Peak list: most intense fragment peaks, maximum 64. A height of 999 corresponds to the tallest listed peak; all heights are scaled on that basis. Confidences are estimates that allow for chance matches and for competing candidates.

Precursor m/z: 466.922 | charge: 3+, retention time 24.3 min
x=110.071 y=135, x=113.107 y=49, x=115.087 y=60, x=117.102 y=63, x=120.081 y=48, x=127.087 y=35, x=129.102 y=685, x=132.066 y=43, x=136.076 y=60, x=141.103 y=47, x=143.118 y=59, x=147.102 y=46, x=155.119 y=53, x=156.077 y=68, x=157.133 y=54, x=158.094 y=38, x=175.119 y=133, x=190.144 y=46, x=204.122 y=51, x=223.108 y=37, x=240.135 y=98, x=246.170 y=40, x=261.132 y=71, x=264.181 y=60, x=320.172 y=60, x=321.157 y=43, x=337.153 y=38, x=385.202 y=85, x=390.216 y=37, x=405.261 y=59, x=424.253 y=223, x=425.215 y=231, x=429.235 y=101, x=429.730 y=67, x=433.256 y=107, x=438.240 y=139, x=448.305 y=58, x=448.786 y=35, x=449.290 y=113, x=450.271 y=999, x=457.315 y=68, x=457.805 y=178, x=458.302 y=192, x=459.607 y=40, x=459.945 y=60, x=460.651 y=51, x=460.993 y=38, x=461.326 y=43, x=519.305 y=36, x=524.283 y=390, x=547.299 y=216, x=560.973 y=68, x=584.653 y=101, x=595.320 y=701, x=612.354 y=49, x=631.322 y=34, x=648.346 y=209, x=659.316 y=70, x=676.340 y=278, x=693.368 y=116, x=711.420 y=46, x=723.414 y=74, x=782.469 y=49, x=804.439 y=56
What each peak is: 595.320 [y5] | 524.283 [y4] | 676.340 [b5] | 425.215 [y3] | 547.299 [b4] | 648.346 [a5] | 438.240 [b7²⁺] | 175.119 [y1] | 433.256 [b3] | 429.235 [b7-H2O²⁺] | 723.414 [y6] | 659.316 [b5-NH3] | 429.730 [b7-NH3²⁺] | 136.076 [immonium Y] | 320.172 [b2] | 405.261 [a3] | 804.439 [b6] | 321.157 [y2-NH3] | 158.094 [y1-NH3] | 519.305 [a4]
Candidate sequences:
- RYLNEKAVSYR - 0.99
PTMs: none | Chemical formula: C62H99N19O18 | Theoretical neutral mass: 1397.7415 Da | Matched intensity: 40% | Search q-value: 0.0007 | From protein: Phosphatidylinositol-binding clathrin assembly protein (PICALM, Q13492) | Protein positions: 129-139 | Protein's organism: Homo sapiens | Precursor neutral mass: 1397.744 Da | Residues whose order the peaks leave open: R1-Y2, S9-Y10

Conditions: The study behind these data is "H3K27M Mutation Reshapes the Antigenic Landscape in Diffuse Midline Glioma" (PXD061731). The sample originates from Homo sapiens. Experimental condition: strain: BT245; material: cells; genotype: H3K27M knockout (mutant H3F3A allele disrupted); health: diffuse midline glioma, H3K27-altered; treatment: untreated; medium: tumour stem medium; extract: HLA class I immunoprecipitation (W6/32). Undigested sample; no protease applied. Acquisition: HCD on Orbitrap Exploris 480.